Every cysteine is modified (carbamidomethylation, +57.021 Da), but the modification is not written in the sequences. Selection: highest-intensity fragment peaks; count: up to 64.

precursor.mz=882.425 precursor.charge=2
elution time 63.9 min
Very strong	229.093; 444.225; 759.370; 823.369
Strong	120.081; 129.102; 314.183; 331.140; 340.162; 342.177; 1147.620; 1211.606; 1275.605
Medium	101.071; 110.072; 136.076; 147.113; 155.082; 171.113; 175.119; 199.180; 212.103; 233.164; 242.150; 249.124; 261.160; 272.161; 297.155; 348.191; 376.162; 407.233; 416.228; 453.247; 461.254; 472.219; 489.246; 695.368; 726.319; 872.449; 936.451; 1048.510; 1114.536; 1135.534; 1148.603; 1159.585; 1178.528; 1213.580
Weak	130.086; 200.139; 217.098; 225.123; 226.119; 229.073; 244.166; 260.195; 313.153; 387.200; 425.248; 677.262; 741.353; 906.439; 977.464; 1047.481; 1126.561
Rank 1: GGNLFPNQLPGM(ox)DM(ox)IK
How sure: near certain
Modified residues: oxidation on M12 and oxidation on M14; Elemental formula: C76H122N20O24S2; Theoretical neutral mass: 1762.8382 Da; Share of listed intensity explained: 54%; Bonds covered: 9 of 15; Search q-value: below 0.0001; Organism: Homo sapiens; Residues the ladder does not order: G1-N3, P6-Q8, G11-D13
Annotated peaks: 147.11 = y1+ +K, 260.20 = y2+ +I, 407.23 = y3+ +M(ox), 726.32 = y6+ +GM(ox)D, 823.37 = y7+ +P, 936.45 = y8+ +L, 1275.61 = y11+ +PNQ, 229.09 = b3+ +GGN, 342.18 = b4+ +L, 489.25 = b5+ +F, 129.10 = y1-H2O+, 130.09 = y1-NH3+, 759.37 = y7-CH4SO+, 872.45 = y8-CH4SO+, 1047.48 = y9-NH3+, 1211.61 = y11-CH4SO+, 472.22 = b5-NH3+, 314.18 = a4+, 340.16 = PNQ internal, 453.25 = PNQL internal, 677.26 = PGM(ox)DM(ox)I internal, 101.07 = imm(Q), 120.08 = imm(F)

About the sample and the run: Sample: Homo sapiens. Conditions of this sample: strain: VCaP; material: prostate cancer cell line. The proteins underwent trypsin digestion. The peptide ions were fragmented by HCD; the mass spectrometer was Q Exactive Plus.